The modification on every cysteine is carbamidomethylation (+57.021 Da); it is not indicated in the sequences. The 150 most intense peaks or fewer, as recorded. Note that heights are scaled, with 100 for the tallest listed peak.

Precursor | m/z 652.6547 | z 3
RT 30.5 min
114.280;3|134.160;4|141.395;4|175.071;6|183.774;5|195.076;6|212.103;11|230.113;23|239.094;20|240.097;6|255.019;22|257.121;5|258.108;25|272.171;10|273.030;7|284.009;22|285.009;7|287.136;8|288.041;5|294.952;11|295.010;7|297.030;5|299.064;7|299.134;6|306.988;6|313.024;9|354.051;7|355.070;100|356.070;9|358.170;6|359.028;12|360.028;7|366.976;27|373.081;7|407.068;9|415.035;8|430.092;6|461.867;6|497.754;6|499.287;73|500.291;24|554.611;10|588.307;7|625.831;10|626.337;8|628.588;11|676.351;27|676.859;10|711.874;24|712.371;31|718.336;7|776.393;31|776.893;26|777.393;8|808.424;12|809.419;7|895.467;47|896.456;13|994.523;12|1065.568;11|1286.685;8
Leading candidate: SSTQEATGQAVSTAHPPTGK at M+1 [90%]
Bond coverage: 10 of 19
Organism: Homo sapiens
Stretches of unproven order: T3-Q4, G8-Q9, T13-H15, P16-K20
Matched peaks:
- 499.287: y5
- 808.424: y8
- 895.467: y9
- 994.523: y10
- 1065.568: y11
- 625.831: y13++
- 676.351: y14++
- 711.874: y15++
- 776.393: y16++
- 175.071: b2
- 588.307: y12-H2O++
- 258.108: b3-H2O
- 212.103: internal ATG-H2O
- 230.113: internal ATG
- 287.136: internal TGQ
- 358.170: internal ATGQ
- 500.291: y5 13C
- 626.337: y13++ 13C
- 676.859: y14++ 13C
- 712.371: y15++ 13C
- 776.893: y16++ 13C
- 777.393: y16++ 13C2

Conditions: The sample under study is from Homo sapiens. Enzyme: trypsin. Fragmented by HCD.